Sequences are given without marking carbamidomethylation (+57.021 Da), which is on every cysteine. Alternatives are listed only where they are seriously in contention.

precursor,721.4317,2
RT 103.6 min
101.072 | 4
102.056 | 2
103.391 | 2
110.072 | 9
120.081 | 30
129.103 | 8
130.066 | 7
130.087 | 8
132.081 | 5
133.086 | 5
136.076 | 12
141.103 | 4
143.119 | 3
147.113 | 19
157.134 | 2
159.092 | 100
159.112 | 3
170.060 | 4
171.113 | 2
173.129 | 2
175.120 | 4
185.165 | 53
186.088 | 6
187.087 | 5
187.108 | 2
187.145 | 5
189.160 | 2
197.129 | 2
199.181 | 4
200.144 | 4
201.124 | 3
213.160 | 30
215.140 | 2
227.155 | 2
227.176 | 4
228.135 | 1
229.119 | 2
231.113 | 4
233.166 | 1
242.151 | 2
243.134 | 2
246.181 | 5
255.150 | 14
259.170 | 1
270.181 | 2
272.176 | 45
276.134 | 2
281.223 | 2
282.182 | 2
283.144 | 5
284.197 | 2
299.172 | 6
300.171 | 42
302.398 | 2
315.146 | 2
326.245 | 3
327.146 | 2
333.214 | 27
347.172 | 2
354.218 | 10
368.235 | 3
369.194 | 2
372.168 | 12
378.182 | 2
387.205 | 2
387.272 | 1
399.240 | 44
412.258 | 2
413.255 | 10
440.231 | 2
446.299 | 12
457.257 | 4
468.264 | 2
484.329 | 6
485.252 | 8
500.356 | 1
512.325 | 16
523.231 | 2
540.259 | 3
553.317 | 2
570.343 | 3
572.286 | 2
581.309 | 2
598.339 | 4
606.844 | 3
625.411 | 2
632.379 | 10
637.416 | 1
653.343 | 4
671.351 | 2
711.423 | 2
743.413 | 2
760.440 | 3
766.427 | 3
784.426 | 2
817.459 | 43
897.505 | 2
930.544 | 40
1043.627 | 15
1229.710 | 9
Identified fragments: 147.11 [y1 +K], 246.18 [y2 +V], 333.21 [y3 +S], 446.30 [y4 +I], 632.38 [y5 +W], 760.44 [y6 +Q], 817.46 [y7 +G], 930.54 [y8 +I], 1043.63 [y9 +L], 1229.71 [y10 +W], 213.16 [b2 +VI], 399.24 [b3 +W], 512.33 [b4 +L], 625.41 [b5 +I], 129.10 [y1-H2O], 130.09 [y1-NH3], 743.41 [y6-NH3], 606.84 [y10-NH3++], 185.17 [a2], 484.33 [a4], 143.12 [int(IG-CO)], 159.11 [int(SV-CO)], 171.11 [int(IG)], 173.13 [int(IS-CO)], 186.09 [int(GQ)], 187.11 [int(SV)], 199.18 [int(LI-CO)], 201.12 [int(IS)], 227.18 [int(LI)], 272.18 [int(IW-CO)], 284.20 [int(LIG)], 299.17 [int(IGQ)], 300.17 [int(IW)], 315.15 [int(QW)], 369.19 [int(WIS-H2O)], 372.17 [int(GQW)], 387.21 [int(WIS)], 412.26 [int(LIGQ)], 413.26 [int(IWL)], 485.25 [int(IGQW)], 101.07 [imm. Q], 159.09 [imm. W]
Hits:
1. VIWLIGQWISVK, 0.99
Modifications: none
Calculated monoisotopic mass: 1440.8493 Da
Precursor error: -0.3 ppm
Protein's organism: Homo sapiens
Measured neutral mass: 1440.849 Da
Residues the ladder does not order: V1-I2

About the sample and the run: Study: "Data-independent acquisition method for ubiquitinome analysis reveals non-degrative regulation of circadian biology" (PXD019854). In terms of species, the sample is from Homo sapiens. Conditions of this sample: strain: U2OS; material: cells; treatment: MG132 (proteasome inhibitor); dose: 10 µM; time: 4 h; medium: DMEM with 10% fetal bovine serum; extract: diGly (K-ε-GG) antibody enrichment; fraction: pool P2. Peptides were produced with trypsin as the protease. The instrument in this experiment was Q Exactive; ions were fragmented by HCD.